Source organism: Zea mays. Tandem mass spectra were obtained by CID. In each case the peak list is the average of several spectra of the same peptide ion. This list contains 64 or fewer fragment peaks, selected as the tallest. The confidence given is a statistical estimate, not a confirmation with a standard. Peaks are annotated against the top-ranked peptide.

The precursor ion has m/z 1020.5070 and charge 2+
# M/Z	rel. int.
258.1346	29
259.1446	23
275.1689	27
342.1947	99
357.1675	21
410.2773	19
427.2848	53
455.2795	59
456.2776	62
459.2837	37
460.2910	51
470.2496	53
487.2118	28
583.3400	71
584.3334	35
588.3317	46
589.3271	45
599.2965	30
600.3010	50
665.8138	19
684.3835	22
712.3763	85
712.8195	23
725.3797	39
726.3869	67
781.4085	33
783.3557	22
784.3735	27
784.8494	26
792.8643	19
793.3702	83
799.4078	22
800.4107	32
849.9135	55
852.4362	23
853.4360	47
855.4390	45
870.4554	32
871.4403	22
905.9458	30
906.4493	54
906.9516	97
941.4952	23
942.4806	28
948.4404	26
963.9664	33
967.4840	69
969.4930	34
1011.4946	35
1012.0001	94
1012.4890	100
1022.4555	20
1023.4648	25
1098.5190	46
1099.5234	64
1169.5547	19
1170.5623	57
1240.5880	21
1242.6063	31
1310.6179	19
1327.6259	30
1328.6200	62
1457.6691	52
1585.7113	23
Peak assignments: precursor-NH3²⁺ 13C 1012.4890 | b3 342.1947 | y16²⁺ 13C 906.9516 | precursor-NH3²⁺ 1012.0001 | b6 712.3763 | y14²⁺ 793.3702 | b5 583.3400 | y9 1099.5234 | y12 1328.6200 | b4 455.2795 | y10 1170.5623 | y15²⁺ 849.9135 | y16²⁺ 906.4493 | a4 427.2848 | y13 1457.6691 | y7 853.4360 | y5 588.3317 | y6 725.3797 | y4 459.2837 | precursor-H2O²⁺ 1011.4946 | b5 13C 584.3334 | b7-H2O 781.4085 | y17²⁺ 963.9664 | b8 870.4554 | y2-NH3 258.1346 | y2 275.1689 | y14-H2O²⁺ 784.3735 | y14-NH3²⁺ 784.8494 | y14 1585.7113 | b9 941.4952 | b8-H2O 852.4362 | a6 684.3835 | b7 799.4078 | b11-H2O 1169.5547 | y12-H2O 1310.6179
Potential peptides:
1. IDLIQESAAMN(deam)QHEAIQK (probable, 90%)
2. IDLIQESAAMNQ(deam)HEAIQK (outside chance, 10%)
Localization is not certain.
Modifications: deamidation on N11 | Monoisotopic mass: 2038.9994 Da | Share of listed intensity explained: 63% | Residues whose order the peaks leave open: M10-N11, A15-I16, Q17-K18